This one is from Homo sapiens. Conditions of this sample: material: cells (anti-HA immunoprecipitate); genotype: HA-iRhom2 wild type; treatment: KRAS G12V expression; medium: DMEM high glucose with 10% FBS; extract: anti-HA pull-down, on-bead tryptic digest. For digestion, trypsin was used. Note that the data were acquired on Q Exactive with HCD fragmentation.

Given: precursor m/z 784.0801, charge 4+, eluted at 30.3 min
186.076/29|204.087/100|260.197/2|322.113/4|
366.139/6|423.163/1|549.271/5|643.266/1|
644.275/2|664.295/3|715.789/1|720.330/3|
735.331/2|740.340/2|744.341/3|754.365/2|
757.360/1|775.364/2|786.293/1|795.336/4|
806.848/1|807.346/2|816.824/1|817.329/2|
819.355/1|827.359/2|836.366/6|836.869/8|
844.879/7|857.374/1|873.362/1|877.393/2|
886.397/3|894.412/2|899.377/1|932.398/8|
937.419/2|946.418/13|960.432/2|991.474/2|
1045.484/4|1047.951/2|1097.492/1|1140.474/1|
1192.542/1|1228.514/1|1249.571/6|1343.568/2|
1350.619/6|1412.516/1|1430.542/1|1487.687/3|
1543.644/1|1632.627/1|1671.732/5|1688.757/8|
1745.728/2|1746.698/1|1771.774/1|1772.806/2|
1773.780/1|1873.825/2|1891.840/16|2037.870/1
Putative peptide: SN[Glycan:HexNAc4Hex3Fuc1]HTGFLHMDC[Carbamidomethyl]EIK - very likely
Mods: an N-glycan of composition HexNAc4Hex3Fuc1 on N2 and carbamidomethylation on C11; Share of listed intensity explained: 78%; Bond coverage: 10 of 13; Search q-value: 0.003; Residues whose order the peaks leave open: S1-N2, C11-E12, I13-K14
Ion assignments: 204.087: ox HexNAc | 186.076: ox HexNAc-H2O | 1891.840: Y1 | 946.418: Y1++ | 932.398: y7 | 1688.757: Y0 | 844.879: Y0++ | 1350.619: y11 | 1249.571: y10 | 366.139: ox HexHexNAc | 549.271: y4 | 322.113: b3-NH3 | 1045.484: y8 | 795.336: y6 | 744.341: y12++ | 1487.687: y12 | 664.295: y5 | 260.197: y2 | 740.340: b7-NH3 | 735.331: y12-H2O++ | 1047.951: Y2++ | 877.393: b8-NH3 | 644.275: b6 | 894.412: b8 | 1192.542: y9 | 2037.870: Y1+Fuc | 1140.474: b10 | 1412.516: b12-NH3 | 757.360: b7 | 423.163: b4-NH3